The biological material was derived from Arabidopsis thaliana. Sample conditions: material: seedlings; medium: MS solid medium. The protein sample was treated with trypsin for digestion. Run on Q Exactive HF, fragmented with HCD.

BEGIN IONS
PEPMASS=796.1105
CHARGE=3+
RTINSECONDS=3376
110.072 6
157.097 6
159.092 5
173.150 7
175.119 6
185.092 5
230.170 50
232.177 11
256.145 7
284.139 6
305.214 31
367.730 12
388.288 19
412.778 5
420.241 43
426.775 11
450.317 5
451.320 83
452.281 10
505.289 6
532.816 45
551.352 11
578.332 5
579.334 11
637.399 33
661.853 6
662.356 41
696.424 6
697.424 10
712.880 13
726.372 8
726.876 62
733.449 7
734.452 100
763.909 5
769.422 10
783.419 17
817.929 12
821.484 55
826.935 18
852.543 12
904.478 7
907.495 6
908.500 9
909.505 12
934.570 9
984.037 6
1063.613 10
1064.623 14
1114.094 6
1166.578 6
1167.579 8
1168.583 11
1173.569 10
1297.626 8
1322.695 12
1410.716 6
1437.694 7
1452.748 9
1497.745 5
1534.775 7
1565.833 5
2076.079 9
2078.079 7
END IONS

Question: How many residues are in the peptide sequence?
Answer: Peptide length = 13 residues.

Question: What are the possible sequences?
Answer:
  (tmtpro)-DK(tmtpro)PDGSDEISPWK(tmtpro) (99%)

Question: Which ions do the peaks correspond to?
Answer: 157.10 int SP-CO | 159.09 immonium W | 185.09 int SP | 256.15 int PW-CO | 284.14 int PW | 305.21 intact tag | 367.73 y3^2 | 420.24 b1 | 426.78 b2^2 | 451.32 y1 | 532.82 b4^2 | 637.40 y2 | 661.85 y9^2 | 662.36 b7^2 | 726.88 b8^2 | 734.45 y3 | 783.42 b9^2 | 817.93 b10-H2O^2 | 821.48 y4 | 826.94 b10^2 | 852.54 b2 | 934.57 y5 | 984.04 y12^2 | 1063.61 y6 | 1064.62 b4 | 1322.70 y9 | 1452.75 b8 | 1534.78 y11 | 1565.83 b9

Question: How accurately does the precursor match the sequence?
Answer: By calculation the m/z is 796.1072, which means an error of +4.1 ppm.

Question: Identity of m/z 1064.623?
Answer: Peak at m/z 1064.623, assigned b4: the first 4 residues (DKPD), charge 1+.

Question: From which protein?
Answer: Nucleusenvelope protein (At2g43630, Q8VYY8), residues 83 to 95; it is shared, with other genes numbering 2.